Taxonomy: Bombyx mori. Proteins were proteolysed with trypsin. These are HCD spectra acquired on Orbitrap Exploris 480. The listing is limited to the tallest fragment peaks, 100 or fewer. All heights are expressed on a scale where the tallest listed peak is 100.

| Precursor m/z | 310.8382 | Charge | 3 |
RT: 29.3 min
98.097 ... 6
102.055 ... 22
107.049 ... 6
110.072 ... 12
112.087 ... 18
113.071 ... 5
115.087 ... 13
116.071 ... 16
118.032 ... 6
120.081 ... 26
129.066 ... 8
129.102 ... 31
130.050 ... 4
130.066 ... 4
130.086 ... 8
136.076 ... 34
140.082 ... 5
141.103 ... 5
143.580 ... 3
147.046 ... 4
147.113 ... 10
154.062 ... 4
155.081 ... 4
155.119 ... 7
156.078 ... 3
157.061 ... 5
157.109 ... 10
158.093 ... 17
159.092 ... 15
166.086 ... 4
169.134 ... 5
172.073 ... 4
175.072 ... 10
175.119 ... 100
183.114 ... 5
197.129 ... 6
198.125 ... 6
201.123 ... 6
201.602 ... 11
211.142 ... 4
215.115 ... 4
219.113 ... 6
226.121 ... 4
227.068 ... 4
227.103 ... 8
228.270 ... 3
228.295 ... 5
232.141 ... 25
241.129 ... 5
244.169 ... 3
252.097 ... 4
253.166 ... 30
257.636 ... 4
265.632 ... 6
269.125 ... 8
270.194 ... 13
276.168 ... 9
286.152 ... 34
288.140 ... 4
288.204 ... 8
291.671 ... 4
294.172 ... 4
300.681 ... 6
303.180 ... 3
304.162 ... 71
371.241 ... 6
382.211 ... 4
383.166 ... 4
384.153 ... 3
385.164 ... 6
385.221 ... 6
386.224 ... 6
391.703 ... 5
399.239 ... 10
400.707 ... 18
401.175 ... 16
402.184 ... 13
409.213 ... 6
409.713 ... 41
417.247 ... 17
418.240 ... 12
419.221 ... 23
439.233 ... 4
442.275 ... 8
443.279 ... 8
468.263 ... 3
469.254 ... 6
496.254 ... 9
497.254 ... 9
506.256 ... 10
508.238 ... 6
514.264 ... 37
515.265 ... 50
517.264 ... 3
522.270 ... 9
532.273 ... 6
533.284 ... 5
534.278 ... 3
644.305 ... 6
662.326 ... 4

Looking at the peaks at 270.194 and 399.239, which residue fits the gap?
Gap: 129.045 | Match: glutamate (E) | Residue mass: 129.043

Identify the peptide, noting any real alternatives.
LREDLER
Confidence: probable
Competing matches: REVEELR [outside chance]
Another sequence also explains some of the peaks.

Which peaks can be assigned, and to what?
175.119 (y(1)); 304.162 (y(2)); 417.247 (y(3)); 532.273 (y(4)); 409.213 (y(6)^2+); 270.194 (b(2)); 399.239 (b(3)); 514.264 (b(4)); 257.636 (b(4)^2+); 157.109 (y(1)-H2O); 158.093 (y(1)-NH3); 286.152 (y(2)-H2O); 143.580 (y(2)-H2O^2+); 253.166 (b(2)-NH3); 382.211 (b(3)-NH3); 496.254 (b(4)-H2O); 371.241 (a(3)); 102.055 (Imm-E); 112.087 (Imm-R-NH3)